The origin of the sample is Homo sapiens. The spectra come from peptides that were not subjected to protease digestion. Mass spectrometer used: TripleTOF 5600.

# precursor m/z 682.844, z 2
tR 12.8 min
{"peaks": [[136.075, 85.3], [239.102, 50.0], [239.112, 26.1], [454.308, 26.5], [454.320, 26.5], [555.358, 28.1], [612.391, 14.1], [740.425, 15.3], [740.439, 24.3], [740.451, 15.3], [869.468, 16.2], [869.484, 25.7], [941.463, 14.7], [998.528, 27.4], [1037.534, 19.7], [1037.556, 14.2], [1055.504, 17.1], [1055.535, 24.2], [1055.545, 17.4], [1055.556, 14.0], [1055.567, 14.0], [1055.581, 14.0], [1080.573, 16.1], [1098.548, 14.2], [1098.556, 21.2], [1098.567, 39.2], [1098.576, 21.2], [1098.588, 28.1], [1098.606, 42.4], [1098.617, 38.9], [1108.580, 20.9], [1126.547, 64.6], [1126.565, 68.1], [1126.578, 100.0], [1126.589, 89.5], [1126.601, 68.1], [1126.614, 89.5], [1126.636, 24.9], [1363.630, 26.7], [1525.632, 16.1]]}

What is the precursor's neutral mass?
Computed: 1363.673 Da. Method: (m/z − 1.00728) × 2.

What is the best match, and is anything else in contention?
* ARIITGQEEGAYG (very strong, 99%)

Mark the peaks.
1126.589: b11 | 136.075: Imm-Y | 239.102: y2 | 1098.588: a11 | 555.358: b5 | 998.528: b9 | 454.308: b4 | 869.484: b8 | 740.439: b7 | 1108.580: b11-H2O | 1037.534: b10-H2O | 1055.545: b10 | 612.391: b6

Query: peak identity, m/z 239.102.
m/z 239.102 is y2: the last 2 residues (YG), charge 1+.

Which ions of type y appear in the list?
y2.